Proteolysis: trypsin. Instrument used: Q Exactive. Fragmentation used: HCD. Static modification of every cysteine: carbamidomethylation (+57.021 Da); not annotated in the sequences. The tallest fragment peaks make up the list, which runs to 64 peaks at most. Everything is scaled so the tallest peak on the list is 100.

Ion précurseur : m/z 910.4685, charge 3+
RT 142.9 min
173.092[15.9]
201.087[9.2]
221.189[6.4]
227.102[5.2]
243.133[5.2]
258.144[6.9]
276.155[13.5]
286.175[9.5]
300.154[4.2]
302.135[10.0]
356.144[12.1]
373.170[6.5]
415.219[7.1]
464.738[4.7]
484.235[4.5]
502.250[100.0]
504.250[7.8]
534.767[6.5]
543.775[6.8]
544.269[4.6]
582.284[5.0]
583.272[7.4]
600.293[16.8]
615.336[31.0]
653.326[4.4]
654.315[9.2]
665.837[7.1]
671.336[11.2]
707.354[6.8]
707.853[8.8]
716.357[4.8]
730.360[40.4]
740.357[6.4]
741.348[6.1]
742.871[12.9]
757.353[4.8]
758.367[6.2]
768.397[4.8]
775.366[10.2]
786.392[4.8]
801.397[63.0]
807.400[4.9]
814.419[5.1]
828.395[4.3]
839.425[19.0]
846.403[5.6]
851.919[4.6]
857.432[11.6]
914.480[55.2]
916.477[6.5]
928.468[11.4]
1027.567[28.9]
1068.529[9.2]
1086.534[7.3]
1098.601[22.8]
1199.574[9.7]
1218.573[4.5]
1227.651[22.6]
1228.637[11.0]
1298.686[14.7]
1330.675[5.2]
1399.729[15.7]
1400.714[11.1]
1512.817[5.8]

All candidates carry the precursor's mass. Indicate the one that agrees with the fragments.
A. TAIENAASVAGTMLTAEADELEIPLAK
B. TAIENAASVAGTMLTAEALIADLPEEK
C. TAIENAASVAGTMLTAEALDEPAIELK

Option B: TAIENAASVAGTMLTAEALIADLPEEK.

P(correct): 99%
Peak labels:
mz,ion
173.092,b2+
201.087,int(AE)
227.102,int(PE)
243.133,int(IE)
258.144,y2-H2O+
276.155,y2+
286.175,b3+
300.154,int(IAD)
302.135,int(TAE)
356.144,int(PEE)
373.170,int(TAEA)
415.219,b4+
484.235,y4-H2O+
502.250,y4+
582.284,b6-H2O+
583.272,b6-NH3+
600.293,b6+
615.336,y5+
653.326,b7-H2O+
654.315,b7-NH3+
671.336,b7+
730.360,y6+
740.357,b8-H2O+
741.348,b8-NH3+
758.367,b8+
801.397,y7+
839.425,b9-H2O+
857.432,b9+
914.480,y8+
928.468,b10+
1027.567,y9+
1068.529,b12-H2O+
1086.534,b12+
1098.601,y10+
1199.574,b13-H2O+
1227.651,y11+
1298.686,y12+
1330.675,b14+
1399.729,y13+
1512.817,y14+